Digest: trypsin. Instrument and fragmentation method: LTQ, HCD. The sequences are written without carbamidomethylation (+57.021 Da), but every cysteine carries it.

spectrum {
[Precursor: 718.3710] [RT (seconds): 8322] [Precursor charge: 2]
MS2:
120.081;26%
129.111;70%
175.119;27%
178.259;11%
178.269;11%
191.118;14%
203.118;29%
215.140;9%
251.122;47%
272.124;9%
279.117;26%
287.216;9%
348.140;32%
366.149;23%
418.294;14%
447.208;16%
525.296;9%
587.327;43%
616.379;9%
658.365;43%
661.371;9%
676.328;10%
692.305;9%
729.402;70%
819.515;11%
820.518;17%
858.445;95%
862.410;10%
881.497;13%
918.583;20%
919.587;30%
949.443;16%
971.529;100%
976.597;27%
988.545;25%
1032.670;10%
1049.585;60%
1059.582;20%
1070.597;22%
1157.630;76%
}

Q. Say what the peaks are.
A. 120.081 -> F immonium, 175.119 -> y1, 251.122 -> a2, 272.124 -> internal EAA, 279.117 -> b2, 348.140 -> b3-H2O, 366.149 -> b3, 447.208 -> b4-H2O, 587.327 -> y5, 658.365 -> y6, 729.402 -> y7, 858.445 -> y8, 971.529 -> y9, 1070.597 -> y10, 1157.630 -> y11

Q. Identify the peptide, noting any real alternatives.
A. FMSVLEAAGQLNR - firm

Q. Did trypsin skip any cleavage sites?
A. Missed sites: 0.

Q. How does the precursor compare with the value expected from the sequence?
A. The calculated m/z is 718.3717, so the error is -1.0 ppm.

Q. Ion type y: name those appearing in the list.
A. y1, y5, y6, y7, y8, y9, y10 and y11.